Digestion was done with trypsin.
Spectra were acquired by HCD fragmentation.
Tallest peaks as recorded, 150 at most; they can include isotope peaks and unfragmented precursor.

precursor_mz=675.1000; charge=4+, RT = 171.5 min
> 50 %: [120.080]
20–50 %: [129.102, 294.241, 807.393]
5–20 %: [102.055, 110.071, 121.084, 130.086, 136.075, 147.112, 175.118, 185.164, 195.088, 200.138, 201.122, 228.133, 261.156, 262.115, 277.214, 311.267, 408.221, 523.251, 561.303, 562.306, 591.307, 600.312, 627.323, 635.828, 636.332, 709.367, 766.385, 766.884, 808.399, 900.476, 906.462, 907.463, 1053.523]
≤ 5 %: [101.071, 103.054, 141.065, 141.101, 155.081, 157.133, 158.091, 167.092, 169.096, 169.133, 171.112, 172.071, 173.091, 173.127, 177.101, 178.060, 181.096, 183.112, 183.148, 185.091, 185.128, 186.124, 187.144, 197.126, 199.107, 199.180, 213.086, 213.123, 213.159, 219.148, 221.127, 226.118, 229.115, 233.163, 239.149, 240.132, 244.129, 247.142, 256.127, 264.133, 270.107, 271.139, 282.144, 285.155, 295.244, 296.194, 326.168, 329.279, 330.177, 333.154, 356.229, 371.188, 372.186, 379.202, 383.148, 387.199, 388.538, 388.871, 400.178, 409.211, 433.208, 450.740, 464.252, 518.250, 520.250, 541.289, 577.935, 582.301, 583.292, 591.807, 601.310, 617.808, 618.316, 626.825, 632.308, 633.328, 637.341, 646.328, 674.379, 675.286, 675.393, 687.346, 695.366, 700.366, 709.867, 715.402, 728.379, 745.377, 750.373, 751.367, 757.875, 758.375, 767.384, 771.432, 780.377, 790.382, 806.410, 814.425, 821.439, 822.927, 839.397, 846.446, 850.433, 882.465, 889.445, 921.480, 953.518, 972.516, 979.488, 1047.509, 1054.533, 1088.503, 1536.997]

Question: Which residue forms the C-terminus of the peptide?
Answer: K, lysine.

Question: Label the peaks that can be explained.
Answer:
* 147.112 = y1 +K
* 261.156 = y2 +N
* 408.221 = y3 +F
* 523.251 = y4 +N[Deamidated]
* 750.373 = y6 +NL
* 807.393 = y7 +G
* 906.462 = y8 +V
* 1053.523 = y9 +F
* 771.432 = b7
* 900.476 = b8 +E
* 450.740 = b8 2+
* 600.312 = b11 2+ +PTT
* 635.828 = b12 2+ +A
* 709.367 = b13 2+ +F
* 766.385 = b14 2+ +N
* 822.927 = b15 2+ +L
* 129.102 = y1-H2O
* 130.086 = y1-NH3
* 244.129 = y2-NH3
* 239.149 = b2-H2O
* 240.132 = b2-NH3
* 120.080 = b2-H2O 2+
* 882.465 = b8-H2O
* 591.307 = b11-H2O 2+
* 626.825 = b12-H2O 2+
* 627.323 = b12-NH3 2+
* 700.366 = b13-H2O 2+
* 757.875 = b14-NH3 2+
* 155.081 = int(TA-H2O)
* 171.112 = int(PT-CO)
* 172.071 = int(GN)
* 173.091 = int(TA)
* 181.096 = int(PT-H2O)
* 199.107 = int(PT)
* 200.138 = int(NL-CO)
* 201.122 = int(VE-CO)
* 219.148 = int(FV-CO)
* 228.133 = int(NL)
* 229.115 = int(VE)
* 247.142 = int(FV)
* 262.115 = int(FN)
* 271.139 = int(VGN)
* 285.155 = int(GNL)
* 333.154 = int(AFN)
* 356.229 = int(QKV)
* 371.188 = int(PTTA)
* 400.178 = int(GNLN[Deamidated])
* 101.071 = immonium Q
* 102.055 = immonium E
* 591.807 = b11-H2O 2+ 13C
* 636.332 = b12 2+ 13C
* 709.867 = b13 2+ 13C
* 758.375 = b14-NH3 2+ 13C
* 766.884 = b14 2+ 13C
* 767.384 = b14 2+ 13C2
* 808.399 = y7 13C
* 907.463 = y8 13C
* 1054.533 = y9 13C

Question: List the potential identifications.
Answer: KQKVEGTEPTTAFNLFVGNLN[Deamidated]FNK, 0.90 / KQKVEGTEPTTAFNLFVGN[Deamidated]LNFNK, 0.10
The doubt is over which residue is modified.

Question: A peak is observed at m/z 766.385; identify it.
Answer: Identity of m/z 766.385: b14 2+ - the first 14 residues (KQKVEGTEPTTAFN), charge 2+.

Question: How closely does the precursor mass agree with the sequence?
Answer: That is an error of -3.7 ppm, since the calculated m/z is 675.1025.

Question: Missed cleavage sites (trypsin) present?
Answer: Uncut after K1 and K3; total 2.

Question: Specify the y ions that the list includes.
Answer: y1, y2, y3, y4, y6, y7, y8 and y9.